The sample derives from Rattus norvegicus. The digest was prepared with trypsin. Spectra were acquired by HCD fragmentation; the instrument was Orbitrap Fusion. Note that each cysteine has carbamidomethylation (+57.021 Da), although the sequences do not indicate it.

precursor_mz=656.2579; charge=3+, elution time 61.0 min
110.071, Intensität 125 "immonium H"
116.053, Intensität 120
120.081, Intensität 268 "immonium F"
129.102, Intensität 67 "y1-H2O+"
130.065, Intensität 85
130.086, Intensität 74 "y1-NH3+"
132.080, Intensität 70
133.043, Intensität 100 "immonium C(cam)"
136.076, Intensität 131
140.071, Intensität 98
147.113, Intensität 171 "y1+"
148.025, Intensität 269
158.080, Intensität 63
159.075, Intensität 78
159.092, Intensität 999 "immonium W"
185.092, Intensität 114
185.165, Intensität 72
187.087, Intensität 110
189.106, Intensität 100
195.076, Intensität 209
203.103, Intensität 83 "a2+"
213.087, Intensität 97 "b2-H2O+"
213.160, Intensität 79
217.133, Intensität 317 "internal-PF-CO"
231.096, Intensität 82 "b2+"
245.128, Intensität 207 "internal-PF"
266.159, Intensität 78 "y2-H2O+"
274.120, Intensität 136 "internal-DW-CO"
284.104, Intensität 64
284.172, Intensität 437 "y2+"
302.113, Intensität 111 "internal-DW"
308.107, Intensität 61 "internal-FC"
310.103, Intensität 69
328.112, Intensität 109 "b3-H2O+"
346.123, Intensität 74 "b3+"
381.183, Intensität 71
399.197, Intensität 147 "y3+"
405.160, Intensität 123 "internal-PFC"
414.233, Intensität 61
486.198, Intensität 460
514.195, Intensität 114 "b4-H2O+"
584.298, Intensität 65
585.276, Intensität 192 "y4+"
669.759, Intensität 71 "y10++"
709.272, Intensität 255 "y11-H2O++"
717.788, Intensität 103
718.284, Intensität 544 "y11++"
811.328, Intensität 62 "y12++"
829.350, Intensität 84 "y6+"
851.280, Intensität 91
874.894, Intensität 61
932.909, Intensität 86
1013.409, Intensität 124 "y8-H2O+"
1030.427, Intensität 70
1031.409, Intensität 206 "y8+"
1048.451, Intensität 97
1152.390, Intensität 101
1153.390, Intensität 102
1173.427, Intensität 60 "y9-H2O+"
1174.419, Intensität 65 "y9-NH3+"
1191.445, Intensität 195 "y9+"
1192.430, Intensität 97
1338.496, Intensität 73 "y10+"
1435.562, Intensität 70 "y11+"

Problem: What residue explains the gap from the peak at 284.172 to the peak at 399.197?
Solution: Spacing 115.025 -> asparagine (N) with deamidation, residue mass 115.027.

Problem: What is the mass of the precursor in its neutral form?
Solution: Neutral mass: 1965.752 Da; formula: (m/z − 1.00728) × 3.

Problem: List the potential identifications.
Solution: ETDWPFCSDEDWN(+0.98)HK, 99%

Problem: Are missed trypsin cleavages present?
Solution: None were missed.

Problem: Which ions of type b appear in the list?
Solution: b2 and b3.

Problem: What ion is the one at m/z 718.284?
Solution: Assignment for m/z 718.284: y11++, i.e. the last 11 residues (PFCSDEDWNHK), charge 2+.

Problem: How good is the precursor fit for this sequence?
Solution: The computed m/z is 656.2565; the error is therefore +2.2 ppm.